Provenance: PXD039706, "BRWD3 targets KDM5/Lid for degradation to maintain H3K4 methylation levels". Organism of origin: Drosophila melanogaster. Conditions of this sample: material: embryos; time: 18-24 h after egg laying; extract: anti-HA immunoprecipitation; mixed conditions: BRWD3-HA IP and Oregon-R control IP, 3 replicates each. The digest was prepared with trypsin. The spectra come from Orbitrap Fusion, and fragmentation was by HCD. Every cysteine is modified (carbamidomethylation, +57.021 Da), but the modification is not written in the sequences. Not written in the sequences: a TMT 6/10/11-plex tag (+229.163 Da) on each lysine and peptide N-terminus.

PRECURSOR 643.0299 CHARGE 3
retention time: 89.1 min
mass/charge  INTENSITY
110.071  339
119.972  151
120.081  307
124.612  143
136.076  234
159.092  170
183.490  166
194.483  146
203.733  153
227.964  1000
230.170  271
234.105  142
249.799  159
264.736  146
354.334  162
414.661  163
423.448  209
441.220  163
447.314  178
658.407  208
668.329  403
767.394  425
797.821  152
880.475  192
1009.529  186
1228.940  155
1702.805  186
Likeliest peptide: MGSYVIELFPNAK (0.99)
Molecular formula: C84[13C]8H145N17[15N]2O23S; Theoretical neutral mass: 1926.0691 Da; Matched intensity: 38%; Cleavages seen: 6 of 12; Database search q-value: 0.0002; Taxon: Drosophila melanogaster; Precursor neutral mass: 1926.068 Da
What each peak is: Imm-F at 120.081; Imm-Y at 136.076; cleaved tag at 230.170; y2 at 447.314; y4 at 658.407; b4 at 668.329; b5 at 767.394; b6 at 880.475; b7 at 1009.529